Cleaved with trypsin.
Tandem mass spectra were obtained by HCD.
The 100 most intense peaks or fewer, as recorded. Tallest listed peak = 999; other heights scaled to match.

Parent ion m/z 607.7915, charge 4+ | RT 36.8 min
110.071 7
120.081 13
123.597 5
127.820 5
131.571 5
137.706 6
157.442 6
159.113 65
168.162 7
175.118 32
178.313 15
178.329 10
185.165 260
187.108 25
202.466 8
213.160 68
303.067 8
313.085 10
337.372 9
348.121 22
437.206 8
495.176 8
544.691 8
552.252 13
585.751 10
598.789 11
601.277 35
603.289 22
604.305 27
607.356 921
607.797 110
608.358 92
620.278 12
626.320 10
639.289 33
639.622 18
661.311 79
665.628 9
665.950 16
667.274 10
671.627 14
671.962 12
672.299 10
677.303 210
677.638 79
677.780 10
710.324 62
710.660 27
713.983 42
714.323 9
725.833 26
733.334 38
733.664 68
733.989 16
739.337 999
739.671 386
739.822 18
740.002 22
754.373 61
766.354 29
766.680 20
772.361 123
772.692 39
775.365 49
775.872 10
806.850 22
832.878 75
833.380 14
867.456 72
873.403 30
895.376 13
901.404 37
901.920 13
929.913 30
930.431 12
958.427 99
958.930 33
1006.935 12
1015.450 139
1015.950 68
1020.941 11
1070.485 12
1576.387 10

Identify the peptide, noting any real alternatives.
LVSVNGGHDVEYREPGDNVSER - 0.99

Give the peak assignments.
110.071 (imm. H), 159.113 (int VS-CO), 175.118 (y1), 185.165 (a2), 187.108 (int VS), 213.160 (b2), 437.206 (y8(2+)), 601.277 (y15(3+)), 603.289 (precursor-H2O(4+)), 604.305 (y5), 607.797 (precursor(4+)), 620.278 (y16(3+)), 639.289 (y17(3+)), 639.622 (y17(3+) isotope), 661.311 (y11(2+)), 677.303 (y18(3+)), 677.638 (y18(3+) isotope), 710.324 (y19(3+)), 710.660 (y19(3+) isotope), 725.833 (y12(2+)), 739.337 (y20(3+)), 739.671 (y20(3+) isotope), 740.002 (y20(3+) 2nd isotope), 766.354 (y13-H2O(2+)), 772.361 (y21(3+)), 772.692 (y21(3+) isotope), 775.365 (y13(2+)), 775.872 (y13(2+) isotope), 832.878 (y14(2+)), 833.380 (y14(2+) isotope), 873.403 (y8), 901.404 (y15(2+)), 929.913 (y16(2+)), 958.427 (y17(2+)), 958.930 (y17(2+) isotope), 1006.935 (y18-NH3(2+)), 1015.450 (y18(2+)), 1015.950 (y18(2+) isotope)

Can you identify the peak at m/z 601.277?
That's y15(3+) at m/z 601.277, in other words the last 15 residues (HDVEYREPGDNVSER), charge 3+.

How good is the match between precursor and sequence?
Calculation gives m/z 607.7926, hence an error of -1.9 ppm.

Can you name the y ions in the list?
y1, y5, y8, y11, y12, y13, y14, y15, y16, y17, y18, y19, y20 and y21.